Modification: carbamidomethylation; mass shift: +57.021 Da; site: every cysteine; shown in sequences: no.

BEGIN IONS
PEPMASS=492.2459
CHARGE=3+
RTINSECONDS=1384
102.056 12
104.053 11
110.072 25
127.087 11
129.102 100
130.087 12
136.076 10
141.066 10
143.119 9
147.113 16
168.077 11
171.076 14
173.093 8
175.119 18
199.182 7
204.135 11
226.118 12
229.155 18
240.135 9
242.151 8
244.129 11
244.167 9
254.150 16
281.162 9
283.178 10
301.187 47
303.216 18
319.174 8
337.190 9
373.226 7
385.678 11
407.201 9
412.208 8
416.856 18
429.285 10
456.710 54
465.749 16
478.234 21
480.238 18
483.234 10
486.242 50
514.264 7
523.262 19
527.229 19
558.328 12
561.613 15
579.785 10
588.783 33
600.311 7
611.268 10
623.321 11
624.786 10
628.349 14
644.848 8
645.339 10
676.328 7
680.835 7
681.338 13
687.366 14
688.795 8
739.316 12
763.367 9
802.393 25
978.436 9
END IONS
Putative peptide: QGIMDKDEEKPGK [99%]
Modifications: none | Formula: C61H103N17O23S | Share of listed intensity explained: 45% | Bonds covered: 10 of 12 | Measured neutral mass: 1473.716 Da
What each peak is: {"102.06": "immonium E", "104.05": "immonium M", "129.10": "y1-H2O", "130.09": "y1-NH3", "147.11": "y1", "168.08": "b2-H2O", "204.14": "y2", "281.16": "b3-H2O", "283.18": "y3-H2O", "301.19": "y3", "385.68": "b7-H2O²⁺", "429.29": "y4", "465.75": "y8²⁺", "486.24": "precursor-H2O³⁺", "523.26": "y9²⁺", "527.23": "b5-H2O", "558.33": "y5", "588.78": "y10²⁺", "687.37": "y6", "802.39": "y7"}

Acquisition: In terms of species, the sample is from Homo sapiens. Recorded for this sample: material: lung tissue; clinical group: adjacent non-malignant lung tissue; method: nanoLC-MS/MS, Q Exactive Plus, data-dependent, label-free. Fragmentation | HCD.